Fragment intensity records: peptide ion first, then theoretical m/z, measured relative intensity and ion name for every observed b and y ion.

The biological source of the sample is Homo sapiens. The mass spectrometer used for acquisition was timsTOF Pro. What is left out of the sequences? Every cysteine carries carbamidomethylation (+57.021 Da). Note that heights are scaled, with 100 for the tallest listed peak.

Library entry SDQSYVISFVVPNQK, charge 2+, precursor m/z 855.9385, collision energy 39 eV
275.171	80	y2
389.214	25	y3
418.157	100	b4
486.267	56	y4
581.220	75	b5
585.336	59	y5
680.289	64	b6
684.404	36	y6
793.373	41	b7
831.472	28	y7
880.405	40	b8
918.504	66	y8
1027.473	27	b9
1031.588	40	y9
1130.657	31	y10
1225.610	24	b11
1293.720	58	y11
1380.752	37	y12

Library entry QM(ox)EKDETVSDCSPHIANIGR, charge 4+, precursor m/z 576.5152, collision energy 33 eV
390.727	63	y7++
405.144	34	b3
439.254	62	y8++
439.682	20	b7++
459.267	16	y4
482.770	30	y9++
530.305	21	y5
562.785	36	y10++
620.299	30	y11++
643.389	32	y6
648.266	19	b5
663.815	27	y12++
713.349	28	y13++
763.873	22	y14++
780.448	21	y7
877.500	100	y8
878.356	21	b7
964.532	19	y9

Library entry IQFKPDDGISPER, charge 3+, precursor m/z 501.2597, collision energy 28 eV
242.150	46	b2
304.162	46	y2
401.214	41	y3
488.246	50	y4
493.233	100	y9++
557.280	40	y10++
601.330	46	y5
630.815	5	y11++
658.352	72	y6
664.330	34	b12++
773.379	42	y7
888.406	33	y8
901.441	74	b8
985.458	46	y9

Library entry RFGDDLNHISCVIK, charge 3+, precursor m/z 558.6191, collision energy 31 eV
359.265	33	y3
476.225	32	b4
534.765	100	b9++
578.281	78	b10++
591.252	28	b5
606.328	29	y5
704.336	24	b6
719.412	18	y6
759.375	28	y13++
818.379	21	b7
856.471	21	y7
1068.522	35	b9